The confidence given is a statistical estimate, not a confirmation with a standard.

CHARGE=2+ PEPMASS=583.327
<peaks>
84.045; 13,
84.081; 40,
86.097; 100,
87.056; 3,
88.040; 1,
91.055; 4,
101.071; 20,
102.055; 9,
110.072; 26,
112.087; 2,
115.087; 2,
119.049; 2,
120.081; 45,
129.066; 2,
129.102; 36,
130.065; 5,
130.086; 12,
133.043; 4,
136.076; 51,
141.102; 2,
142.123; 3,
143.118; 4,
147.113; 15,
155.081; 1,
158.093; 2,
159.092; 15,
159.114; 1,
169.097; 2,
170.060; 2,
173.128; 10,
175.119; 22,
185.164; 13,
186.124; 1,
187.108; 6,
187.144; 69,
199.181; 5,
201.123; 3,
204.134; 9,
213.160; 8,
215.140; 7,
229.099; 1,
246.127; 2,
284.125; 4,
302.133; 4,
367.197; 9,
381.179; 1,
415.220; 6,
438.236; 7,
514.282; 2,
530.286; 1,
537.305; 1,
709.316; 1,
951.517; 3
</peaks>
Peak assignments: 147.113: y1 +K; 204.134: y2 +G; 367.197: y3 +Y; 438.236: y4 +A; 537.305: y5 +V; 951.517: y9; 215.140: b2 +TI; 129.102: y1-H2O; 130.086: y1-NH3; 186.124: y2-H2O; 187.108: y2-NH3; 187.144: a2; 185.164: internal-VI-CO; 213.160: internal-VI; 284.125: internal-DSV-H2O; 302.133: internal-DSV; 415.220: internal-IDSV; 84.081: imm(K-NH3); 86.097: imm(L/I); 88.040: imm(D); 136.076: imm(Y)
Candidates, best first:
1. TIDSVIVAYGK, probability 0.75
2. TLDSVIVAYGK, probability 0.25
The sequence fits with Ile and with Leu.

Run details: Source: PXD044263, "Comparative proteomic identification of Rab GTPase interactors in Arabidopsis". The sample was taken from Arabidopsis thaliana. The sample: strain: Col-0; material: roots; treatment: naphthyl acetic acid; dose: 5 µM; time: 3 days after treatment (17 days growth); medium: 0.3x Murashige and Skoog, 1% sucrose, liquid; extract: anti-GFP co-immunoprecipitation of crosslinked microsomes. Proteins were subjected to digestion with trypsin. Instrument: Q Exactive.